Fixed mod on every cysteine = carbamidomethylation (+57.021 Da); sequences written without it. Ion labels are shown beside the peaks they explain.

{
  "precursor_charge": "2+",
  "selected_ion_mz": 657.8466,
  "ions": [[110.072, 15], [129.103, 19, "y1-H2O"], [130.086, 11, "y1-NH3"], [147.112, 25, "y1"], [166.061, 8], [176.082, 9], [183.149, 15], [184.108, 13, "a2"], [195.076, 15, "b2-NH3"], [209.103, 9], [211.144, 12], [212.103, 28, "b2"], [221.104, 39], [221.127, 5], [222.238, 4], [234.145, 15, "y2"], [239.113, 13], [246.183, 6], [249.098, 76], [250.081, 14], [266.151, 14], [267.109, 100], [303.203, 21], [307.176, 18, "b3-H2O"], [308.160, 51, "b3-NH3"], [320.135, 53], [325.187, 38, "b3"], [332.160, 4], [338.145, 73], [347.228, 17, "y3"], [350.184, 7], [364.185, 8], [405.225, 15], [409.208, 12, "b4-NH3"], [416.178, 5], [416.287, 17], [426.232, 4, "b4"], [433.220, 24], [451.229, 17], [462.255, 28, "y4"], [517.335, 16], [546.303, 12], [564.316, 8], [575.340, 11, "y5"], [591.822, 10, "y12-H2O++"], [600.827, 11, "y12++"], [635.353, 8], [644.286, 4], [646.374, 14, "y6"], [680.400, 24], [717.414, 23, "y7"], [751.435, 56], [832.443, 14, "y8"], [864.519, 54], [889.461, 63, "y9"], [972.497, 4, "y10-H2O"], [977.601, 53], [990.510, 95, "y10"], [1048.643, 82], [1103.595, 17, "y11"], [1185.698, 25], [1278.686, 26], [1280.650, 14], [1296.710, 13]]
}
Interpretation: NPLTGDAAIDLSK
Chance of being right: 99%
Not ruled out: none found
Molecular formula: C56H95N15O21; Theoretical neutral mass: 1313.6827 Da; Precursor mass error: -3.1 ppm; Bond coverage: 12 of 12; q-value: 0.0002; Source protein: Dihydroxyacetone kinase (SMACR_02626, A0A8S9A4M4); Residues the ladder does not order: none

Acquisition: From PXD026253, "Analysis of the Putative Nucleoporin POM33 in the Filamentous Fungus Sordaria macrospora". Derived from Sordaria macrospora. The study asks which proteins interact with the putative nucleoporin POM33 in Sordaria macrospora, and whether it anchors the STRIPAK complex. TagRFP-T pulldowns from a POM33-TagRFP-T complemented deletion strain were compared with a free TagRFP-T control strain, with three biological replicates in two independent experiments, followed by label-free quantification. Mycelium grown 3 d in liquid BMM; anti-TagRFP-T immunoprecipitation on Protein G Dynabeads; SDS-PAGE, lanes cut into 4 pieces, tryptic in-gel digestion, C18 StageTips; nanoLC C18 94 min gradient, Q Exactive HF, top10 HCD DDA; MaxQuant LFQ. Conditions of this sample: material: mycelium; medium: biomalt maize medium (BMM), liquid; time: 3 days growth; extract: anti-TagRFP-T pulldown, in-gel tryptic digest. Protein digestion was performed with trypsin. MS used: Q Exactive HF. Fragments with a clear isotope pattern were recalculated as singly charged ions.